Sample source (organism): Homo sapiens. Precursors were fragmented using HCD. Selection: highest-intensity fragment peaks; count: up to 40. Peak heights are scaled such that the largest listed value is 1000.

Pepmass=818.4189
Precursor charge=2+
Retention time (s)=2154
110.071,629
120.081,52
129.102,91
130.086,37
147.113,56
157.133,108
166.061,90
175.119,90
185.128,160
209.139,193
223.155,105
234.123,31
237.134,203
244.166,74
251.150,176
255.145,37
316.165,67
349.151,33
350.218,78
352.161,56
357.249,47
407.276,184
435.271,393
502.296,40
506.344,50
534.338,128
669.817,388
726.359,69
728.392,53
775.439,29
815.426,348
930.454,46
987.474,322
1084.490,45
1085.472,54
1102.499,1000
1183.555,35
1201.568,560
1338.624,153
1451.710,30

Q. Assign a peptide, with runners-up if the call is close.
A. {"AIIHVN[Deamidated]GDSPEEVVR": "99%"}

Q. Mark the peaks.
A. 1102.499 is y10, 110.071 is immonium H, 1201.568 is y11, 435.271 is b4, 669.817 is y12++, 815.426 is y7, 987.474 is y9, 237.134 is int(HV), 209.139 is int(HV-CO), 407.276 is a4, 251.150 is int(IH), 185.128 is b2, 1338.624 is y12, 534.338 is b5, 157.133 is a2, 223.155 is int(IH-CO), 175.119 is y1, 350.218 is int(IHV), 726.359 is y13++, 352.161 is int(HVN[Deamidated]), 1085.472 is y10-NH3, 728.392 is y6, 506.344 is a5, 930.454 is y8, 1084.490 is y10-H2O, 502.296 is y4, 1183.555 is y11-H2O, 1451.710 is y13